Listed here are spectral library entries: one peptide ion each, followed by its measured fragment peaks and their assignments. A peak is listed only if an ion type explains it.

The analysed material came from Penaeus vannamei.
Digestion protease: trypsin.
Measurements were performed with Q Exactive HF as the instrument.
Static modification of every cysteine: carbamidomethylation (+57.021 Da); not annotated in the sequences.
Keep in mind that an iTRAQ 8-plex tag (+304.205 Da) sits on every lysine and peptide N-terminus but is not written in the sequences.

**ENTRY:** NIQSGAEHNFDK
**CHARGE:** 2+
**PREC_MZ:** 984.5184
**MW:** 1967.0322
mz 110.072 intensity 192 <H immonium>
mz 305.207 intensity 252 <whole tag>
mz 419.248 intensity 1000 <b1>
mz 451.310 intensity 615 <y1>
mz 504.338 intensity 257 <a2>
mz 532.331 intensity 336 <b2>
mz 566.335 intensity 116 <y2>
mz 628.313 intensity 122 <b9++>
mz 660.388 intensity 301 <b3>
mz 747.416 intensity 102 <b4>
mz 827.449 intensity 138 <y4>
mz 964.510 intensity 119 <y5>
mz 1004.515 intensity 112 <b7>
mz 1517.708 intensity 153 <b11>
$$$$
Confidence in the match: almost certain